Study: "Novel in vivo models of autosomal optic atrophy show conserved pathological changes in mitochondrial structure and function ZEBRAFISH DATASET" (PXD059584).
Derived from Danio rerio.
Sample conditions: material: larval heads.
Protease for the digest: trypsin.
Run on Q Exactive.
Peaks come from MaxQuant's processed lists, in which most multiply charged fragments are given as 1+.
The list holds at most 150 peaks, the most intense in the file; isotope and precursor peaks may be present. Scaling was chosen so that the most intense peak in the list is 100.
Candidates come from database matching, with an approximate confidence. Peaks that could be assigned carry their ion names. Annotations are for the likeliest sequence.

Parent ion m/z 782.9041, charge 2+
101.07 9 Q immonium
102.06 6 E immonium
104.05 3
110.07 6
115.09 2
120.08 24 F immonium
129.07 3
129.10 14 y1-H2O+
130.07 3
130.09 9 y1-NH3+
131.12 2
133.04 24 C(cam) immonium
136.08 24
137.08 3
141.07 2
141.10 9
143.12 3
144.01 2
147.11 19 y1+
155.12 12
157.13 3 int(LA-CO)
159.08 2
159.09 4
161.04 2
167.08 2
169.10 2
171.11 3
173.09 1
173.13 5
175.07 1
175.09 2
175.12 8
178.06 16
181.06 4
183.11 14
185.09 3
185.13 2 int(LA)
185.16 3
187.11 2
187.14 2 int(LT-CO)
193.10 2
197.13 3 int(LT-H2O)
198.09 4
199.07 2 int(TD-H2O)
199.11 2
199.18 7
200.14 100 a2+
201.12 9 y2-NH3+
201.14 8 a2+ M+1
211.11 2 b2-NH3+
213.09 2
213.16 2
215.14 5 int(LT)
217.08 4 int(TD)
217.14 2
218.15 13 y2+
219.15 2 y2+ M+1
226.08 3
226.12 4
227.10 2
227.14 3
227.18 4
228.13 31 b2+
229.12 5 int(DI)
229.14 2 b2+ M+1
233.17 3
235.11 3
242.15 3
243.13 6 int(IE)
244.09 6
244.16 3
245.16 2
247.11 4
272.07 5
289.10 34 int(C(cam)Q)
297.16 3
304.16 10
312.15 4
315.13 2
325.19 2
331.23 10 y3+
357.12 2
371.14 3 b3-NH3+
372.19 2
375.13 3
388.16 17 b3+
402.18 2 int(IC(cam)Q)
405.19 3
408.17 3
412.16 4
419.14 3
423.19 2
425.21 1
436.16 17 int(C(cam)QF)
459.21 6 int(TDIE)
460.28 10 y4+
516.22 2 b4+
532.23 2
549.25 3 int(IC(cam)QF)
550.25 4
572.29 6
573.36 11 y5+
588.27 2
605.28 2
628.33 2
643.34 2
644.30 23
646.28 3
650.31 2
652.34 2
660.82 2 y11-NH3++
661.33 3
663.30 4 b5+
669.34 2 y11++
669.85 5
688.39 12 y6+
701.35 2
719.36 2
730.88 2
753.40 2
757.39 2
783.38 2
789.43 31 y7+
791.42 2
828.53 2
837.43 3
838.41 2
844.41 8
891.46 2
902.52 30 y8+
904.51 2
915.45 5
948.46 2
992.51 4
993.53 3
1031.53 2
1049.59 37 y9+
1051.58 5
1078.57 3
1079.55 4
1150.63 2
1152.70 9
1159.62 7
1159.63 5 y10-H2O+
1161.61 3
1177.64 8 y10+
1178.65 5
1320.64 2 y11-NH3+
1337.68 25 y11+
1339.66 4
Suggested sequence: NIC(cam)QFLTDIELAK
Confidence: 99%
Modifications: carbamidomethylation on C3
Monoisotopic mass: 1563.7967 Da
Precursor mass error: -1.9 ppm
Intensity explained: 59%
Measured neutral mass: 1563.794 Da
Order not shown by the fragments: N1-I2